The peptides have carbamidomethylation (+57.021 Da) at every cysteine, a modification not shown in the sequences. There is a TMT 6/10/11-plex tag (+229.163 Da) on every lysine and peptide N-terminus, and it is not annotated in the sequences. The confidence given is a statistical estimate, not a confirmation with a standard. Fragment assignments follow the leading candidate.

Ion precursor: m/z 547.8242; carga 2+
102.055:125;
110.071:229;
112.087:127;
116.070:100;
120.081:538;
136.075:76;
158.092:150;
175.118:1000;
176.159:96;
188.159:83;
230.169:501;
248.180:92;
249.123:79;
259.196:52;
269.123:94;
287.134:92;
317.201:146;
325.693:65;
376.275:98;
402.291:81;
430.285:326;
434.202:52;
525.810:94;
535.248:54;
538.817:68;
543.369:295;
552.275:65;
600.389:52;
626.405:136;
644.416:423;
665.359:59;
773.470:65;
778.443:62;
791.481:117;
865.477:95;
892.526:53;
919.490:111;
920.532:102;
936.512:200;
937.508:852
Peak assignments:
- 175.118: y1 +R
- 552.275: y4 +TFE
- 665.359: y5 +L
- 778.443: y6 +L
- 317.201: b1 +S
- 430.285: b2 +L
- 543.369: b3 +L
- 644.416: b4 +T
- 791.481: b5 +F
- 920.532: b6 +E
- 158.092: y1-NH3
- 287.134: y2-NH3
- 434.202: y3-NH3
- 535.248: y4-NH3
- 626.405: b4-H2O
- 773.470: b5-H2O
- 402.291: a2
- 892.526: a6
- 538.817: p-H2O++
- 249.123: int. TF
- 102.055: imm. E
- 112.087: imm. R-NH3
- 120.081: imm. F
- 230.169: whole tag
Candidate peptides:
#1 SLLTFER 99%
Modifications: only the fixed ones
Elemental formula: C47[13C]4H84N11[15N]O14
Calculated mass: 1093.6334 Da
Precursor mass error: +0.4 ppm
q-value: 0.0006
Organism: Nematostella vectensis
Precursor neutral mass: 1093.634 Da

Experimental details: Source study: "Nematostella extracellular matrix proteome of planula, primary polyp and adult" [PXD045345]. Sample origin: Nematostella vectensis. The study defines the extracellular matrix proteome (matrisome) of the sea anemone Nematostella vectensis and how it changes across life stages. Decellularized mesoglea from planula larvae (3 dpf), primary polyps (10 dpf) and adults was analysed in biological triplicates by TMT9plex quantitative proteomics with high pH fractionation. Recorded for this sample: material: decellularized mesoglea (extracellular matrix). Cleaved with trypsin. Instrument: Q Exactive.